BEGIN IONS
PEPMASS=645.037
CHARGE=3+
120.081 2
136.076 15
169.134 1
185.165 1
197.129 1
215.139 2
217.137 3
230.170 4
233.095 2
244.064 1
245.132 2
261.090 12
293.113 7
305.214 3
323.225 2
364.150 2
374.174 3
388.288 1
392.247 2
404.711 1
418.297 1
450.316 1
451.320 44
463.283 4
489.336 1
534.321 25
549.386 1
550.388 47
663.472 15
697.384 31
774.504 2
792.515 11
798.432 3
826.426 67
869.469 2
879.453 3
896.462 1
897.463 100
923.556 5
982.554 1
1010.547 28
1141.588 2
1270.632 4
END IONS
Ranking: {"[TMTpro]-SAAYEALMEIVK[TMTpro]": "firm, 99%"}
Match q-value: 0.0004 | Protein: Importin subunit beta-1 (KPNB1, A0A9F2NQH5)
Peak annotations:
451.320 y1
550.388 y2
663.472 y3
792.515 y4
923.556 y5
392.247 b1
463.283 b2
534.321 b3
697.384 b4
826.426 b5
897.463 b6
1010.547 b7
1141.588 b8
1270.632 b9
774.504 y4-H2O
879.453 b6-H2O
798.432 a5
869.469 a6
982.554 a7
217.137 int LM-CO
233.095 int ME-CO
245.132 int LM
261.090 int ME
293.113 int YE
364.150 int AYE
374.174 int LME
136.076 imm. Y
305.214 intact tag

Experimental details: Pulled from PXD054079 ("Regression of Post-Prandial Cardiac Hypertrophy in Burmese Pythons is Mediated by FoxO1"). Taxon: Python bivittatus. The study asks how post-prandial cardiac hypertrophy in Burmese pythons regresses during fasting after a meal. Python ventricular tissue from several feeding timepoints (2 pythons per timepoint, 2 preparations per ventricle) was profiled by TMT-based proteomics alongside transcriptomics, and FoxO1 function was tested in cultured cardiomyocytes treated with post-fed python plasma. The sample: material: heart ventricle tissue; mixed: pooled feeding timepoints (TMT multiplex). Enzyme used for proteolysis: trypsin. Measurements were performed with Q Exactive HF-X as the instrument. Peaks come from MaxQuant's processed lists, in which most multiply charged fragments are given as 1+.